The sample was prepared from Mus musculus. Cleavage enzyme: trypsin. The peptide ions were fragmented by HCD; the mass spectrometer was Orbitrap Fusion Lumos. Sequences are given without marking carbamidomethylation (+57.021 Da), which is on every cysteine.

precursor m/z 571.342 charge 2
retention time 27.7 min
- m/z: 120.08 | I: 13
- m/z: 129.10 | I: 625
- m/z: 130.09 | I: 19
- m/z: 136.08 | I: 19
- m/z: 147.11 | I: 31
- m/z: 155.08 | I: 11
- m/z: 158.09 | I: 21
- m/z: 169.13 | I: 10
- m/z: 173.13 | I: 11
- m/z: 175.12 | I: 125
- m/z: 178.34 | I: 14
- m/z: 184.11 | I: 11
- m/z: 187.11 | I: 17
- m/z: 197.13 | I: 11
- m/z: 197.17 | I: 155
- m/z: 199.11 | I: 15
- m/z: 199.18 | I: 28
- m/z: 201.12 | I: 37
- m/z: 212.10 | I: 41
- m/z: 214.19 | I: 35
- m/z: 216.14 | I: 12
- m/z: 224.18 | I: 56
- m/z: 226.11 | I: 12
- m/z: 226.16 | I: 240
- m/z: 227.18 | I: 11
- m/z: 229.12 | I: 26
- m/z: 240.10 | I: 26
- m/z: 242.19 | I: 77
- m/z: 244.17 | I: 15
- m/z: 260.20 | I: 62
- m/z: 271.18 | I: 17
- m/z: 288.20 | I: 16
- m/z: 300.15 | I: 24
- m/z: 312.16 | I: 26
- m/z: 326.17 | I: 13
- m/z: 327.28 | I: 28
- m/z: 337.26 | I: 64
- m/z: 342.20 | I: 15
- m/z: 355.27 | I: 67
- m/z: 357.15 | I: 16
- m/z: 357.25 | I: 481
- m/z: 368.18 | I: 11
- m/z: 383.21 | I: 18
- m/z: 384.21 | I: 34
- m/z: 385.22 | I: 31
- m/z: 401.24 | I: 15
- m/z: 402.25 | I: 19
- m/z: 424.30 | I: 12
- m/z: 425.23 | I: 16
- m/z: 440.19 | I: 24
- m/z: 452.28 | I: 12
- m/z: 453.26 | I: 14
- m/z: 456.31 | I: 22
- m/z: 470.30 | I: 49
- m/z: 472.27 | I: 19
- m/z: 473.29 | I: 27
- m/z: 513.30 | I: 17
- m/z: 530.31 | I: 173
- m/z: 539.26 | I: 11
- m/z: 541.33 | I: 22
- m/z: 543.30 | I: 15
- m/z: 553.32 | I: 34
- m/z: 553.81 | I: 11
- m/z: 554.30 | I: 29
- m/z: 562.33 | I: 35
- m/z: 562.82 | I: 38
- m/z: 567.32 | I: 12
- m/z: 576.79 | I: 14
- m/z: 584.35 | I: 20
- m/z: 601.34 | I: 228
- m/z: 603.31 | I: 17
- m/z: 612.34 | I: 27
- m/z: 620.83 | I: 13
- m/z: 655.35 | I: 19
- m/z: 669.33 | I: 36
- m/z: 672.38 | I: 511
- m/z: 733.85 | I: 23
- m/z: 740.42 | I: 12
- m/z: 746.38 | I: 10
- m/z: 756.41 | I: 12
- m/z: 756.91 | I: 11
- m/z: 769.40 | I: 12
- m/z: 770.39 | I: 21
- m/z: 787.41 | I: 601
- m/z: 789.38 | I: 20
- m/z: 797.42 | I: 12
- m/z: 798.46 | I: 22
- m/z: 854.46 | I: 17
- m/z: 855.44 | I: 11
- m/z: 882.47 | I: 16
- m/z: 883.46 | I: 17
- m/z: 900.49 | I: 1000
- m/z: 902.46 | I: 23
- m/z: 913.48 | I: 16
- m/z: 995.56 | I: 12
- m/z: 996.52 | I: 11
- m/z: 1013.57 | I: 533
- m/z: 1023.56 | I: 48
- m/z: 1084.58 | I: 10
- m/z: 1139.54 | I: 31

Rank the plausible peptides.
#1 KLLDAAGANLR, high, 90%

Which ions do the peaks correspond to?
900.49 is y9, 787.41 is y8, 1013.57 is y10, 672.38 is y7, 601.34 is y6, 530.31 is y5, 175.12 is y1, 242.19 is b2, 355.27 is b3, 337.26 is b3-H2O, 224.18 is b2-H2O, 470.30 is b4, 562.82 is precursor-NH3++, 201.12 is LD-CO internal, 214.19 is a2, 562.33 is precursor-H2O++, 385.22 is y3-NH3, 327.28 is a3, 199.18 is LL-CO internal, 473.29 is y4, 229.12 is LD internal, 300.15 is LDA internal, 541.33 is b5, 158.09 is y1-NH3, 770.39 is y8-NH3, 655.35 is y7-NH3, 402.25 is y3, 883.46 is y9-NH3, 854.46 is b9, 271.18 is y2-NH3, 882.47 is y9-H2O, 288.20 is y2, 342.20 is LLD internal, 453.26 is b4-NH3, 769.40 is y8-H2O, 995.56 is y10-H2O, 740.42 is b8, 452.28 is b4-H2O, 227.18 is LL internal

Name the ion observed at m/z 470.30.
The ion at m/z 470.30 is b4, corresponding to the first 4 residues (KLLD), charge 1+.